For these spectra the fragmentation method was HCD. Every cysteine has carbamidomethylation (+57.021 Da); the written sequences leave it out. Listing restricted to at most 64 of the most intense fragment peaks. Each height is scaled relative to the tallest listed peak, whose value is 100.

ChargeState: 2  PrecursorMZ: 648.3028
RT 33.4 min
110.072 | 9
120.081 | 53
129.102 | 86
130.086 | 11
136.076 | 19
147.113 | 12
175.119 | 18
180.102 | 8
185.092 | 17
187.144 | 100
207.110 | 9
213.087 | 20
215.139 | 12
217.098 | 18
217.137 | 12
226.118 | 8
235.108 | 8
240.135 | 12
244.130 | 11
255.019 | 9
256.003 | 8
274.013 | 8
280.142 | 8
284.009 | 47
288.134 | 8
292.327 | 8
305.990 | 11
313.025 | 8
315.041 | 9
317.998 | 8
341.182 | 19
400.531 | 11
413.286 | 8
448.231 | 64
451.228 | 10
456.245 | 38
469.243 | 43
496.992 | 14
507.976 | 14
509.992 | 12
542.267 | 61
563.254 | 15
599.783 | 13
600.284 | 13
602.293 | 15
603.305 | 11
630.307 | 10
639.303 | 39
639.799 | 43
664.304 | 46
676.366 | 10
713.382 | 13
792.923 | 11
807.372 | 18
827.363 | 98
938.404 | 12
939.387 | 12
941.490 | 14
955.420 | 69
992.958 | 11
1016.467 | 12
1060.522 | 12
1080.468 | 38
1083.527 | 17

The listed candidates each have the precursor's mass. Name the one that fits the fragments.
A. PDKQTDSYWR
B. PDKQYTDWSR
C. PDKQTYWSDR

B, PDKQYTDWSR.

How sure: high
Annotation:
136.08  imm(Y)
175.12  y1
185.09  a2
213.09  b2
244.13  int DK
341.18  b3
448.23  y3
451.23  b4-H2O
469.24  b4
542.27  y8²⁺
563.25  y4
599.78  y9²⁺
600.28  y9²⁺ iso1
639.30  precursor-H2O²⁺
639.80  precursor-NH3²⁺
664.30  y5
827.36  y6
938.40  y7-NH3
955.42  y7
1016.47  b8-H2O
1083.53  y8